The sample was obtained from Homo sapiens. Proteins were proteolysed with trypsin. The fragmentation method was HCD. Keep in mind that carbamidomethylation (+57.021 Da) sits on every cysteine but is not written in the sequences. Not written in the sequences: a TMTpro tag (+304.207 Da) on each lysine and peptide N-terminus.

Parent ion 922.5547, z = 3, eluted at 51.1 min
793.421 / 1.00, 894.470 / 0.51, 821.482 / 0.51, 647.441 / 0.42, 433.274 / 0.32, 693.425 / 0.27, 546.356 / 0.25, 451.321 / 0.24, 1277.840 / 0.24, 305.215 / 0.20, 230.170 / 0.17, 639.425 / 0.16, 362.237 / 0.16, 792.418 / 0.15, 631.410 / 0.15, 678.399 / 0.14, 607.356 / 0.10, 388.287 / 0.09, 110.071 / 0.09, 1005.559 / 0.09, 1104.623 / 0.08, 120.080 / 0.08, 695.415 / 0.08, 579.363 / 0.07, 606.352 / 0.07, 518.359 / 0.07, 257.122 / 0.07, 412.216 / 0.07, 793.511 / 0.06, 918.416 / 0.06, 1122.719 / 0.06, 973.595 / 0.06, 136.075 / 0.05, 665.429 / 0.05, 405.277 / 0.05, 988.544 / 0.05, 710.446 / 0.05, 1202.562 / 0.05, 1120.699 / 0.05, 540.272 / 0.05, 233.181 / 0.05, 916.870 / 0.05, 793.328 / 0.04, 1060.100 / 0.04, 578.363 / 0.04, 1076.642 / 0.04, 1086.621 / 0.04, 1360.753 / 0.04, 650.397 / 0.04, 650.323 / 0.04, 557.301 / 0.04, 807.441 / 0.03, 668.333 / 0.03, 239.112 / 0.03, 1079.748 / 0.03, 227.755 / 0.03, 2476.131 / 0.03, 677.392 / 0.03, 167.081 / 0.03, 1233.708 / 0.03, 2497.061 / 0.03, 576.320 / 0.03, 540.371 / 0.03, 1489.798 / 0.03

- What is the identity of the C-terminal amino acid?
  It is lysine (K).

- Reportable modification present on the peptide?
  No reportable modification.

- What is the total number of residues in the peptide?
  The peptide has 16 residues.

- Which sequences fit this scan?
  QIFQPSVQQQPTKPVK, probability 99%

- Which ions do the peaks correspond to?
    120.080 imm. F
  257.122 internal-QQ
  305.215 whole tag
  405.277 a1
  412.216 internal-QPSV
  433.274 b1
  451.321 y1
  518.359 a2
  540.371 y4^2
  546.356 b2
  631.410 internal-PTK
  639.425 y6^2
  647.441 y3
  665.429 a3
  668.333 internal-PSVQQQ
  693.425 b3
  821.482 b4
  916.870 precursor-17^3
  988.544 b6-17
  1005.559 b6
  1060.100 b13^2
  1076.642 a7
  1079.748 y4
  1086.621 b7-18
  1104.623 b7
  1277.840 y6
  1360.753 b9

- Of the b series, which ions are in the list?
  b1, b2, b3, b4, b6, b7, b9 and b13.